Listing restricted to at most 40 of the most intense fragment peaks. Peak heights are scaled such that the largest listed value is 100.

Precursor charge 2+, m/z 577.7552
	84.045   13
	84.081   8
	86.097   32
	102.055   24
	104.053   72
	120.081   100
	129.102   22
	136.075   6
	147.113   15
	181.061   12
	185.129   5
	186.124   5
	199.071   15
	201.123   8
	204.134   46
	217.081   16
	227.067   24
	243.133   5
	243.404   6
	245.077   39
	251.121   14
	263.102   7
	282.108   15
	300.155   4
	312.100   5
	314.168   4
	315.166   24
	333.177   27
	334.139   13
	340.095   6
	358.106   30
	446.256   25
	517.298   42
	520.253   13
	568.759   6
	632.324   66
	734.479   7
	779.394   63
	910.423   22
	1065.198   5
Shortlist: {"EDMFDALEGK": 0.99}
PTMs: none; Elemental formula: C49H75N11O19S; Monoisotopic mass: 1153.4961 Da; Taxon: Homo sapiens; Precursor neutral mass: 1153.496 Da; Order not shown by the fragments: E1-D2
Interpreted peaks:
147.113	y1
204.134	y2
333.177	y3
446.256	y4
517.298	y5
632.324	y6
779.394	y7
245.077	b2
129.102	y1-H2O
186.124	y2-H2O
315.166	y3-H2O
227.067	b2-H2O
358.106	b3-H2O
102.055	a1
217.081	a2
185.129	AL internal
243.133	LE internal
263.102	FD internal
300.155	DAL internal
314.168	ALE internal
334.139	FDA internal
84.045	Imm-E-H2O
84.081	Imm-K-NH3
86.097	Imm-L/I
104.053	Imm-M
120.081	Imm-F

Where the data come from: The sample was taken from Homo sapiens. Recorded for this sample: strain: HCA2-hTert; material: primary fibroblasts; genotype: wild type; treatment: heavy SILAC labeling (13C6 Arg, 13C6 Lys); time: 4 days of labeling; medium: SILAC MEM with 15% dialyzed FBS; setting: confluent quiescent culture; fraction: 2. Tandem mass spectra were obtained by HCD.